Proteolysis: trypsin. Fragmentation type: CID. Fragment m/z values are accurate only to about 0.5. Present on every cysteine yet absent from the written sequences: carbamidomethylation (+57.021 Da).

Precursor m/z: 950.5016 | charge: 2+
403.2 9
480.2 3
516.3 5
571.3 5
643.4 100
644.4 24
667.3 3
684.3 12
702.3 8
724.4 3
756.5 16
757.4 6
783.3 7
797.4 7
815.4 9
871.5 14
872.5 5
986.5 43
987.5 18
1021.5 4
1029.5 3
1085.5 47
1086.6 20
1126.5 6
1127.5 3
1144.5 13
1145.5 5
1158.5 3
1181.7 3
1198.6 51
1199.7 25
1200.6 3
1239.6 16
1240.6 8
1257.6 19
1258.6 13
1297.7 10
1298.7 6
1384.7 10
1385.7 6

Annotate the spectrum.
403.2 b3 | 516.3 b4 | 643.4 y6 | 644.4 y6 isotope | 684.3 b6-H2O | 702.3 b6 | 756.5 y7 | 757.4 y7 isotope | 797.4 b7-H2O | 815.4 b7 | 871.5 y8 | 872.5 y8 isotope | 986.5 y9 | 987.5 y9 isotope | 1029.5 b9 | 1085.5 y10 | 1086.6 y10 isotope | 1126.5 b10-H2O | 1127.5 b10-H2O isotope | 1144.5 b10 | 1145.5 b10 isotope | 1181.7 y11-NH3 | 1198.6 y11 | 1199.7 y11 isotope | 1239.6 b11-H2O | 1240.6 b11-H2O isotope | 1257.6 b11 | 1258.6 b11 isotope | 1297.7 y12 | 1298.7 y12 isotope | 1384.7 y13 | 1385.7 y13 isotope

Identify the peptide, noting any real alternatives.
LCELSVIVDDLPGNLSR [very high, 99%]

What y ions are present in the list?
y6, y7, y8, y9, y10, y11, y12 and y13.